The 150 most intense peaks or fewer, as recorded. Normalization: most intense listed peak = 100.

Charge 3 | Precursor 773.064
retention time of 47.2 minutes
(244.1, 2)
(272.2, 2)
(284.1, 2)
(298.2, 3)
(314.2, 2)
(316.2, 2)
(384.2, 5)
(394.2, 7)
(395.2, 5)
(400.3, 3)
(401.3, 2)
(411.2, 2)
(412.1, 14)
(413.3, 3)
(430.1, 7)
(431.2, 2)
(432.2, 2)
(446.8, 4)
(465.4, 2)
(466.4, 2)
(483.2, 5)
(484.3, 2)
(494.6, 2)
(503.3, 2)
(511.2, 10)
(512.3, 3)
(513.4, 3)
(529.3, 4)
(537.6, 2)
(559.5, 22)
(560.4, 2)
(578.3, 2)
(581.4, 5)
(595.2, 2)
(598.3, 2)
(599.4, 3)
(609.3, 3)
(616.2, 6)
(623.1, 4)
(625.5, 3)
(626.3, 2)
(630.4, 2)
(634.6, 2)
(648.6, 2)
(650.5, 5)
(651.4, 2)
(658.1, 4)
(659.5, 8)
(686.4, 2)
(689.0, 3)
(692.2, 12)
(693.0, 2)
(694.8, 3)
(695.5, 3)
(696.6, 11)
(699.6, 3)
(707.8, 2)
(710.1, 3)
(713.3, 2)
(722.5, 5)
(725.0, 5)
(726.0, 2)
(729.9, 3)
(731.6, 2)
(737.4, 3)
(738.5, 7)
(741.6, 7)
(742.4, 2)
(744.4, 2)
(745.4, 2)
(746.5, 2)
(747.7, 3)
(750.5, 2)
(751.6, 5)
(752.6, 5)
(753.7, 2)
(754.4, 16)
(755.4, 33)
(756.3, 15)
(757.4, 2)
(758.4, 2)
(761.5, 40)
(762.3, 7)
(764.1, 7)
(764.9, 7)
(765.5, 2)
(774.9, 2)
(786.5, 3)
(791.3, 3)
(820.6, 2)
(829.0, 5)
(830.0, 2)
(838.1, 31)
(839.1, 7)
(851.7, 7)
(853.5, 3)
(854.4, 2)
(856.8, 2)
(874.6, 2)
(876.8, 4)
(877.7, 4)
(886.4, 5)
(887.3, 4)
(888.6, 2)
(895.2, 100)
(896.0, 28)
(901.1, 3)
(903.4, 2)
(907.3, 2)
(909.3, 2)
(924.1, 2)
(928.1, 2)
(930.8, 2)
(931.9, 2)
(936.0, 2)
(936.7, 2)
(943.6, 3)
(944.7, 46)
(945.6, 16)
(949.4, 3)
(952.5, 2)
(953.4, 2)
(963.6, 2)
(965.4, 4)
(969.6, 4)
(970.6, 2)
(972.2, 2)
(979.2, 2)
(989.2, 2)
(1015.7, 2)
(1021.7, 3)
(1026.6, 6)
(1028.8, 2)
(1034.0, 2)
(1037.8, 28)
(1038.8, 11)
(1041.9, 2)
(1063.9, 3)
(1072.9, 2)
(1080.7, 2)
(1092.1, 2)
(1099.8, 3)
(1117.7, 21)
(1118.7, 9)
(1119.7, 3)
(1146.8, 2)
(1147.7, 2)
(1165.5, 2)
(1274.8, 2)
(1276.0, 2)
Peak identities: [(272.2, "y2 +PR"), (400.3, "y3 +K"), (513.4, "y4 +L"), (1117.7, "y9"), (559.5, "y9(2+)"), (838.1, "y14(2+)"), (895.2, "y15(2+) +N"), (944.7, "y16(2+) +V"), (1037.8, "y17(2+) +W"), (692.2, "y17(3+)"), (430.1, "b3 +ENW"), (529.3, "b4 +V"), (412.1, "b3-18"), (511.2, "b4-18"), (754.4, "b6-18"), (755.4, "b6-17"), (413.3, "b3-18 iso1"), (431.2, "b3 iso1"), (756.3, "b6-17 iso1"), (1118.7, "y9 iso1")]
Call: ENWVNEPMSIPEQLHLKPR
Match confidence: 99%
PTMs: none
Intensity explained: 45%
Taxon: Trypanosoma brucei
Neutral mass: 2316.170 Da

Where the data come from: In terms of species, the sample is from Trypanosoma brucei brucei TREU927. Sample conditions: strain: TREU927; material: affinity-purified mitoribosomal small subunit assembly intermediate. Proteins were subjected to digestion with trypsin. Recorded on LTQ Orbitrap Elite. MS2 resolution: low (0.5 m/z tolerance).